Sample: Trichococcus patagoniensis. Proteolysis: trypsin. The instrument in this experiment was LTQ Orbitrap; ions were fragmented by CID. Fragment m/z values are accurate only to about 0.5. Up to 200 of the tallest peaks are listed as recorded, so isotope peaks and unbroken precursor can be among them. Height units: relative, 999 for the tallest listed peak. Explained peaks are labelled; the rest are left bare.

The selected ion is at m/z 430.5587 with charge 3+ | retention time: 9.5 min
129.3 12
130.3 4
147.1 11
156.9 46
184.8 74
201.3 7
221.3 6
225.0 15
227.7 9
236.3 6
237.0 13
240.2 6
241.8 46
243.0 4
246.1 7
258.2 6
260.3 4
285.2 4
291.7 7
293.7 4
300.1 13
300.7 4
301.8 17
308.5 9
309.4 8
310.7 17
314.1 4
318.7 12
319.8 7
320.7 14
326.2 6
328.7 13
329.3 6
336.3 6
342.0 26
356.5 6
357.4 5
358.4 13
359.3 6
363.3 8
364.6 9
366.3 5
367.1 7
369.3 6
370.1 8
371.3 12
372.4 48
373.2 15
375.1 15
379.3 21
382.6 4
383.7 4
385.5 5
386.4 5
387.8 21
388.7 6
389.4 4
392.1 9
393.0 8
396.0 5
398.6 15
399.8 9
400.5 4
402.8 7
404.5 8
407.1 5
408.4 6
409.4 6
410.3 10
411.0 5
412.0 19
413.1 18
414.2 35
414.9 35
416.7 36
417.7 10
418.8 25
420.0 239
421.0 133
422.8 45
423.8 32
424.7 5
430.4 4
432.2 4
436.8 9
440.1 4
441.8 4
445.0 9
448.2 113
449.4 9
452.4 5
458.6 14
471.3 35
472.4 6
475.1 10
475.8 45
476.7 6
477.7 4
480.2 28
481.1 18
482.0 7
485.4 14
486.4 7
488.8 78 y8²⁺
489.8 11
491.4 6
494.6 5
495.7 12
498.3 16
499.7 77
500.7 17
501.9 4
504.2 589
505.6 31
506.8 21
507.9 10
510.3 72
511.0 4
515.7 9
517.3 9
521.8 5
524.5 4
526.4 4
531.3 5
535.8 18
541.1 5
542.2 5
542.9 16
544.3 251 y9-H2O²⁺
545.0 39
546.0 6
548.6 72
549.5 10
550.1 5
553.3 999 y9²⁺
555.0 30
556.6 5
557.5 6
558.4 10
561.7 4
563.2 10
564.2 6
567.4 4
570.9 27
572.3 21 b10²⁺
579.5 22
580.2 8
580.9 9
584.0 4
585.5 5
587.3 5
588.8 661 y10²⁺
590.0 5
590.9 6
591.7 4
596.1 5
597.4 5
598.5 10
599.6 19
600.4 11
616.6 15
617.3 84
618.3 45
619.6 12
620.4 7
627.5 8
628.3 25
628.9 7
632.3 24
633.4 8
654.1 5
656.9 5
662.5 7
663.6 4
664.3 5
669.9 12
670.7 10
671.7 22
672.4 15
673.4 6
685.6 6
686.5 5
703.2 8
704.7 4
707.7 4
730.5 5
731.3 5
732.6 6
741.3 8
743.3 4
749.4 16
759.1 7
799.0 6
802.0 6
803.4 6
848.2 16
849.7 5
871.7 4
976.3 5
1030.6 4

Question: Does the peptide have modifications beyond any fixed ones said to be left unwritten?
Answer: No, nothing to report.

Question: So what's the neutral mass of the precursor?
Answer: The neutral mass is 1288.654 Da, from (m/z − 1.00728) × 3.

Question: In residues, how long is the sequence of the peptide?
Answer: Residues: 11.

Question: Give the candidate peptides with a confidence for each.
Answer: LAEQVEEKSEK
ID confidence: confident, 99%

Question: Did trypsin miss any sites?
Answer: Cleavage did not occur after K8; the total is 1.